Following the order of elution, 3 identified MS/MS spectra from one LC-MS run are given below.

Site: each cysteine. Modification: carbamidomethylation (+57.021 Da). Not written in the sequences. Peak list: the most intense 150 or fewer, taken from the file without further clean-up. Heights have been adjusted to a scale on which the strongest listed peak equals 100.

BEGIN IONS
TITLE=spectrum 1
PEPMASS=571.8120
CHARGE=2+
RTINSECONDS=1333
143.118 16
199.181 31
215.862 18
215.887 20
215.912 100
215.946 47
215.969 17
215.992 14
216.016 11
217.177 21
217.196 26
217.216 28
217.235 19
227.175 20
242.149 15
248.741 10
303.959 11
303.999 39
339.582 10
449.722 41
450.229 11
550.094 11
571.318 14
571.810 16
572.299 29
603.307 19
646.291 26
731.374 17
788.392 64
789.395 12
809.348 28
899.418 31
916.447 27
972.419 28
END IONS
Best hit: ILQGGAAEQAGK
Confidence: highly likely
Could also be: none close
Precursor mass error: +0.3 ppm
Explained intensity: 33%
Order not fixed by the main ion series: G5-A6, A7-K12
Fragment annotation:
- a2, 199.181
- b2, 227.175
- y10-H2O++, 449.722
- prec++, 571.810
- y6, 603.307
- y8, 731.374
- y9, 788.392
- y9 iso1, 789.395
- y10-NH3, 899.418
- y10, 916.447

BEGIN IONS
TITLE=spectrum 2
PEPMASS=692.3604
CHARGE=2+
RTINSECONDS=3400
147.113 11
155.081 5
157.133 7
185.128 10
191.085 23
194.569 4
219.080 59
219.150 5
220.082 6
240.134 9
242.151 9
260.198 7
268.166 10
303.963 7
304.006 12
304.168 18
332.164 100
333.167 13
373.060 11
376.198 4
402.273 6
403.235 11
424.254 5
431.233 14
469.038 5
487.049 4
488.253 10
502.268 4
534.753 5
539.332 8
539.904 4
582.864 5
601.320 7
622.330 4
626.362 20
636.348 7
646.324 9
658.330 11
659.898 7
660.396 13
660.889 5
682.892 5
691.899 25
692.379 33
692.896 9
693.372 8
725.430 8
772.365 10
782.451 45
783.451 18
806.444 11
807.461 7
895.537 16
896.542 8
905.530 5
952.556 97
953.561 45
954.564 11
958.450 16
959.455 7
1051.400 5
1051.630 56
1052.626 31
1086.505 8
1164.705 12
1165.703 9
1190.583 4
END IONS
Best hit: AIIQWNGPQSNR
Confidence: highly likely
Could also be: none close
Precursor mass error: +0.5 ppm
Explained intensity: 8%
Order not fixed by the main ion series: A1-I2, G7-Q9, S10-R12
Fragment annotation:
- a2, 157.133
- b2, 185.128
- y3, 376.198
- y9-H2O++, 534.753
- y6, 658.330
- y7, 772.365
- y8, 958.450
- y8 iso1, 959.455
- y9, 1086.505
Looks chimeric with: M(ox)ALVGLGVSHAALK (2+), giving y1 147.113, b2 219.080, y2 260.198, b3 332.164, y4 402.273, b4 431.233, b5 488.253, y5 539.332, y6 626.362, y7 725.430, y8 782.451, y9 895.537, y10 952.556, y11 1051.630, y12 1164.705

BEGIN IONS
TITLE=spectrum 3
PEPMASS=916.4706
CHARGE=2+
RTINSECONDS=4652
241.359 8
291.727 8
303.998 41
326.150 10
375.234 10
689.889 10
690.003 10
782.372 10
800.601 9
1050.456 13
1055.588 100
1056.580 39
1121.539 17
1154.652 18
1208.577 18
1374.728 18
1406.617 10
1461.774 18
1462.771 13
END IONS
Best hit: NGAGASGYVPNNILEISR
Confidence: highly likely
Could also be: none close
Precursor mass error: +2.3 ppm
Explained intensity: 46%
Order not fixed by the main ion series: N1-A5, G7-Y8, P10-E15, I16-R18
Fragment annotation:
- y3, 375.234
- y9, 1055.588
- y10, 1154.652
- y12, 1374.728
- y13, 1461.774
- y13 iso1, 1462.771

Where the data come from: The sample under study is from Danio rerio. Conditions of this sample: material: photoreceptor outer segments (retina); genotype: bbs1 knockout; time: adult, 5 months; extract: sucrose gradient enriched outer segments. Proteins were digested with trypsin. Fragmentation: HCD; instrument: Q Exactive HF.